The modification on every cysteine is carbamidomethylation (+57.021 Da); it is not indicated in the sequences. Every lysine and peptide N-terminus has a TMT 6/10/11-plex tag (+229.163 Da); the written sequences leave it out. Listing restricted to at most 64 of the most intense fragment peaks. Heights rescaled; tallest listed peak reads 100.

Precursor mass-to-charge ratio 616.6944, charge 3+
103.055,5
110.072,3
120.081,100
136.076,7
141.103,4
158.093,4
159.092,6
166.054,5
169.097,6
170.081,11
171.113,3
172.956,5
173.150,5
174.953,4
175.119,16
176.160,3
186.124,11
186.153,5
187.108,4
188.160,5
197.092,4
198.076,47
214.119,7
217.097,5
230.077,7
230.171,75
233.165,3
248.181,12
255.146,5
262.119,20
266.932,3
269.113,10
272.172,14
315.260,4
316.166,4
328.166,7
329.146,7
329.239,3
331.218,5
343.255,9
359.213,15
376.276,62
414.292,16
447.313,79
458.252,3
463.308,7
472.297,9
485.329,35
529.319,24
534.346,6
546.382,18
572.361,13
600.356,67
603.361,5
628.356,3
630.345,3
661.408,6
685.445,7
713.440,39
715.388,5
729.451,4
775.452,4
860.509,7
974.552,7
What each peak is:
- y1 +K, 376.276
- y2 +A, 447.313
- y3 +V, 546.382
- y4 +D, 661.408
- y5 +N, 775.452
- b1 +E, 359.213
- b2 +I, 472.297
- b3 +G, 529.319
- b4 +A, 600.356
- b5 +I, 713.440
- b6 +F, 860.509
- b7 +N, 974.552
- a1, 331.218
- a4, 572.361
- a5, 685.445
- int(IG), 171.113
- int(NV-CO), 186.124
- int(NV), 214.119
- int(ND), 230.077
- int(FN), 262.119
- int(VND), 329.146
- F immonium, 120.081
- cleaved tag, 230.171
Proposed peptide: EIGAIFNVNDVAK 0.99
Mods: only the fixed ones
Molecular formula: C78[13C]8H140N18[15N]2O24
Monoisotopic mass: 1847.0558 Da
Precursor mass error: +3.0 ppm
Share of listed intensity explained: 65%
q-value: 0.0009
Source protein: Fe/B12 periplasmic-binding domain-containing protein (EMIHUDRAFT_54552, R1EBU0)
Organism: Emiliania huxleyi
Precursor neutral mass: 1847.061 Da
Order not fixed by the main ion series: none

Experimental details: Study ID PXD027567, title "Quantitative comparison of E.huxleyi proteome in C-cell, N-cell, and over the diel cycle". The sample was sourced from Emiliania huxleyi. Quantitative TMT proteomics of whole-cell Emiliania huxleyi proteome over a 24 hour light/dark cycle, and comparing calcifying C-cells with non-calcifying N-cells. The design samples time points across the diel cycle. For digestion, trypsin was used. Which instrument and fragmentation? Q Exactive HF and HCD.